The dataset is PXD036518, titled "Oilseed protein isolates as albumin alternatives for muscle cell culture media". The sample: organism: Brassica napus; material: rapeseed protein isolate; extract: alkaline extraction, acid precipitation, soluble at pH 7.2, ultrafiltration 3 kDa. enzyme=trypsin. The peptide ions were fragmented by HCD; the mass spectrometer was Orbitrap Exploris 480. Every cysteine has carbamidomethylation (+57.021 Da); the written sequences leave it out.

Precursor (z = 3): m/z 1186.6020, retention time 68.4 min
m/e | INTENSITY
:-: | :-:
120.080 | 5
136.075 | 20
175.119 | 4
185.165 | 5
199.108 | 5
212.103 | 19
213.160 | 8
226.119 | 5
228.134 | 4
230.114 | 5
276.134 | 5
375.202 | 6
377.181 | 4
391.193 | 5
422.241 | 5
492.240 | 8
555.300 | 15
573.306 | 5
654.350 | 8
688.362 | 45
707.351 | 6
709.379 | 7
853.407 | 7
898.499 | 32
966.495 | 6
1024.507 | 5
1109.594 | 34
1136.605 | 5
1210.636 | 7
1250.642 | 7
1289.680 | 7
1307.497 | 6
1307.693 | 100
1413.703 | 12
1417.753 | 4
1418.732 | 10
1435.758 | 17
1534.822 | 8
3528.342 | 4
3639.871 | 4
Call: LVAGSYDFLGLNYYATQFVQPTPNPLPVTSER
Confidence in the match: 99%
Modified residues: none
Share of listed intensity explained: 95%
Bonds covered: 16 of 31
Residues whose order the peaks leave open: L1-V2, A3-F8, G10-L11, Y14-F18, P23-N24, P25-L26, P27-V28, S30-E31
Labelled peaks:
120.080,immonium F
136.075,immonium Y
175.119,y1
185.165,a2
199.108,int(PT)
212.103,int(PN)
213.160,b2
226.119,int(QP)
228.134,int(LN)
230.114,int(TQ)
276.134,int(QF)
375.202,int(QFV)
377.181,int(TQF)
391.193,y3
422.241,int(PNPL)
492.240,y4
555.300,y10++
573.306,b6-H2O
654.350,y12++
688.362,y6
709.379,y13-H2O++
853.407,b8
898.499,y8
966.495,b9
1109.594,y10
1136.605,b11
1210.636,y11
1250.642,b12
1289.680,y12-H2O
1307.693,y12
1413.703,b13
1417.753,y13-H2O
1418.732,y13-NH3
1435.758,y13
1534.822,y14